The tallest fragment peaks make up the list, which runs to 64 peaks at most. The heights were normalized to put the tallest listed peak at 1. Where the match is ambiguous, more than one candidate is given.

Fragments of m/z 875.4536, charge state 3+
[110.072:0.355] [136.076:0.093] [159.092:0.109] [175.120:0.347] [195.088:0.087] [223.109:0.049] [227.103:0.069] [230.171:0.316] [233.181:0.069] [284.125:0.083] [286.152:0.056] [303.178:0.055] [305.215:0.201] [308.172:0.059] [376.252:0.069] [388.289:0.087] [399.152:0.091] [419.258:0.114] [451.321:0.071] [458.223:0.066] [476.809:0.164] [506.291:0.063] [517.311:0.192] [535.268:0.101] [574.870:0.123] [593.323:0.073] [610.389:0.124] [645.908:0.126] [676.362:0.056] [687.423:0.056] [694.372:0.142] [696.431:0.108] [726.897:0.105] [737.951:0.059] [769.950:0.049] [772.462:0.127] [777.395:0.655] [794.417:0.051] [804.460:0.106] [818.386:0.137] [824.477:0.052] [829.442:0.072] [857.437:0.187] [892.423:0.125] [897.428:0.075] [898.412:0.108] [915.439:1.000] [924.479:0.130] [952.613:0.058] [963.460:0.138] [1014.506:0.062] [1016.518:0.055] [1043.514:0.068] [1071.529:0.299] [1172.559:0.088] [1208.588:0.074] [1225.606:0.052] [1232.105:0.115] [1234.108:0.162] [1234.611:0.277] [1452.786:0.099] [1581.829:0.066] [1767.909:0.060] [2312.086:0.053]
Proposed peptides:
#1 (tmtpro)-NSSTYWEGK(tmtpro)ADMETLQR - 99%
Elemental formula: C101[13C]14H180N26[15N]4O37S; Theoretical neutral mass: 2623.3197 Da; Matched intensity: 40%; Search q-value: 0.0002; Protein: Threonine--tRNA ligase 1, cytoplasmic (Tars1, Q9D0R2); Protein positions: 279-295; Organism: Mus musculus; Neutral mass: 2623.339 Da
Marked peaks: 136.076 is imm(Y), 159.092 is imm(W), 175.120 is y1, 286.152 is y2-NH3, 303.178 is y2, 305.215 is cleaved tag, 419.258 is b1, 506.291 is b2, 517.311 is y4, 593.323 is b3, 676.362 is b4-H2O, 694.372 is b4, 726.897 is y10^2, 777.395 is y6, 829.442 is a5, 857.437 is b5, 892.423 is y7, 924.479 is b11^2, 963.460 is y8, 1016.518 is y14^2, 1043.514 is b6, 1172.559 is b7, 1225.606 is b16^2, 1452.786 is y10, 1581.829 is y11, 1767.909 is y12

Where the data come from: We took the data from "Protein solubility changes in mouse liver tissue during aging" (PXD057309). The sample was taken from Mus musculus. Enzymatic digestion was performed using trypsin. Which instrument and fragmentation? Orbitrap Exploris 480 and HCD.